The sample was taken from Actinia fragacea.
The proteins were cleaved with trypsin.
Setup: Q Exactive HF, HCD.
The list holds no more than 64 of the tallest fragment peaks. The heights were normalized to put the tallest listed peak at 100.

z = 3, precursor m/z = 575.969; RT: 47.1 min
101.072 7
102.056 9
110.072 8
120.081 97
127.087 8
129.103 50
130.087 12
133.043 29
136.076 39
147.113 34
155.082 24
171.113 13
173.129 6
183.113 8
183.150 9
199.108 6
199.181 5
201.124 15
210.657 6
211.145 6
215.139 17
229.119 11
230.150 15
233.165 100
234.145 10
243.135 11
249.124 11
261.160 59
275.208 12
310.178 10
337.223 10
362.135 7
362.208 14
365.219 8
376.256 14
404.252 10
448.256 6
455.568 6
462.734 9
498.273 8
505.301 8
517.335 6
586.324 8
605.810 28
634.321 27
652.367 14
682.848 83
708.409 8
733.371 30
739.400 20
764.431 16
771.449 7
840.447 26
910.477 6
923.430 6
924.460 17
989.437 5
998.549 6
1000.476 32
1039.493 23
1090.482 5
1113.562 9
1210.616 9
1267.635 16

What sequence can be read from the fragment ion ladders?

With a charge of 3+, the precursor at m/z 575.969 amounts to 1724.885 Da as a neutral molecule.

y series, reading in from the C-terminus, initial value water plus a proton (19.018):
y1 147.113: +128.095 = K
y2 275.208: +128.095 = K
y3 376.256: +101.048 = T
y4 505.301: +129.045 = E
y5 652.367: +147.066 = F
y6 739.400: +87.033 = S
y7 840.447: +101.047 = T
y8 1000.476: +160.029 = C(+57.02)
y9 1113.562: +113.086 = L/I
y10 1210.616: +97.054 = P
y11 1267.635: +57.019 = G
From the final y ion to the whole peptide (MH+): 458.26 = a gap, left open

b ladder, read from the N-terminal end, beginning with a proton (1.007):
b2 261.160: +260.153 = a gap (could be F + L/I, in either order)
b3 362.208: +101.048 = T

Joining the ladders at b 362.208 and y 1267.635: 97.06 = P

From these steps alone: <gap 260.153>TPGPLC[Carbamidomethyl]TSFETKK. Any L could be I.

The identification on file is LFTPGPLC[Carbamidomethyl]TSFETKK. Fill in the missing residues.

260.153 = LF (calculated 260.152)
Its calculated mass is 1724.881 Da, and the precursor gives 1724.885.

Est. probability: 99%
Peak identities:
mz,ion
102.056,imm. E
120.081,imm. F
127.087,int PG-CO
129.103,y1-H2O
130.087,y1-NH3
133.043,imm. C(cam)
147.113,y1
155.082,int PG
171.113,int TP-CO
183.150,int PL-CO
199.108,int TP
211.145,int PL
230.150,int TK
233.165,a2
249.124,int FT
261.160,b2
275.208,y2
362.208,b3
365.219,int PGPL
376.256,y3
455.568,y12³⁺
498.273,b5-H2O
505.301,y4
605.810,y10²⁺
634.321,y11²⁺
652.367,y5
682.848,y12²⁺
708.409,b7-H2O
733.371,y13²⁺
739.400,y6
840.447,y7
1000.476,y8
1113.562,y9
1210.616,y10
1267.635,y11